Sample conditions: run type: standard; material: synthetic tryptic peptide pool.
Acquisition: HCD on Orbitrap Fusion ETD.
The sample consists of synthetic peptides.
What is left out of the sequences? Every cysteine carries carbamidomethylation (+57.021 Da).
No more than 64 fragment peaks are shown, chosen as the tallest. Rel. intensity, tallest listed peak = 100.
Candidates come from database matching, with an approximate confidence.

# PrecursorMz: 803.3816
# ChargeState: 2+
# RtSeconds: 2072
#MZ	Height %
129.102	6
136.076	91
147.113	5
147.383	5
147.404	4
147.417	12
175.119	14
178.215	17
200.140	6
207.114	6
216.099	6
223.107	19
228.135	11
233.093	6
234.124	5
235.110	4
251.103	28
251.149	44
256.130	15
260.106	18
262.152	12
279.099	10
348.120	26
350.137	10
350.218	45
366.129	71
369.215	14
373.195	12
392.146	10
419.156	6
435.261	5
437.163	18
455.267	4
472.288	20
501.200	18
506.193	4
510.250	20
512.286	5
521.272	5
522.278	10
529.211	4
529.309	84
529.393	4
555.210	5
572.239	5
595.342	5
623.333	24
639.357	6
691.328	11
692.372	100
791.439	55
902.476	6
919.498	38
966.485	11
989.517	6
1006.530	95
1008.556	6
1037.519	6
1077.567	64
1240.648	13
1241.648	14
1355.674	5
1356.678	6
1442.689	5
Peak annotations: y1+ +R = 175.119; y2+ +S = 262.152; y4+ +PL = 472.288; y5+ +G = 529.309; y6+ +Y = 692.372; y7+ +V = 791.439; y8+ +Q = 919.498; y9+ +S = 1006.530; y10+ +A = 1077.567; y11+ +Y = 1240.648; y12+ +D = 1355.674; y13+ +S = 1442.689; b2+ +YS = 251.103; b3+ +D = 366.129; y4-NH3+ = 455.267; y5-NH3+ = 512.286; y8-NH3+ = 902.476; y9-NH3+ = 989.517; b2-H2O+ = 233.093; b3-H2O+ = 348.120; a2+ = 223.107; internal QV-CO = 200.140; internal YA-CO = 207.114; internal SQ = 216.099; internal QV = 228.135; internal YA = 235.110; internal DY = 279.099; internal DYA = 350.137; internal SDYA = 437.163; imm. Y = 136.076; y11+ M+1 = 1241.648; y12+ M+1 = 1356.678
Best candidate: YSDYASQVYGPLSR
Posterior probability: 0.99
Elemental formula: C72H104N18O24; Monoisotopic mass: 1604.7471 Da; Precursor error: +1.0 ppm; Share of listed intensity explained: 70%; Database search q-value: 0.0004; Neutral mass: 1604.749 Da; Termini: one end was not made by the enzyme; Residues the ladder does not order: P11-L12